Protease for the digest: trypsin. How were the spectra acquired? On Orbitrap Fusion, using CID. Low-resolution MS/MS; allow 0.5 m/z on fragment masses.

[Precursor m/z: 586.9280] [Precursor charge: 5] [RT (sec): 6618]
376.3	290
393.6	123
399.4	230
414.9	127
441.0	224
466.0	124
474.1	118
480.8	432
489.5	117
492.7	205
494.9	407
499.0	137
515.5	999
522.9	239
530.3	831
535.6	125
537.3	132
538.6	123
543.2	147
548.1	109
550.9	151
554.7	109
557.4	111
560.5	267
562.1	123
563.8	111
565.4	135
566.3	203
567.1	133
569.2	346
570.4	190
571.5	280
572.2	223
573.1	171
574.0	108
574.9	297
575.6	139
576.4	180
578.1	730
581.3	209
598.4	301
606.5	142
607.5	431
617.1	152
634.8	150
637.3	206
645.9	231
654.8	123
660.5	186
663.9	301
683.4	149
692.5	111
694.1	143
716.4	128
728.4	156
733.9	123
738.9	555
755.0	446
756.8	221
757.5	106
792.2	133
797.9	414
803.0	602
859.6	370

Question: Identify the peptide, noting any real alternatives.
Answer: [TMT6plex]-K[TMT6plex]LQSNPSLEGVSHVIVDEVHER
Reliability: very strong

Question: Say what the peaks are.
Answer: b5^2 (515.5), y14^2 (803.0), y13^2 (738.9), b17^3 (755.0), b7^2 (607.5), y15^2 (859.6), b8^2 (663.9), y11^2 (660.5)

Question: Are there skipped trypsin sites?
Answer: 1 found, after K1.

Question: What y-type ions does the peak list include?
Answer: y11, y13, y14 and y15.

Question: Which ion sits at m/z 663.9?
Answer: m/z 663.9 = b8^2; the first 8 residues (KLQSNPSL), charge 2+.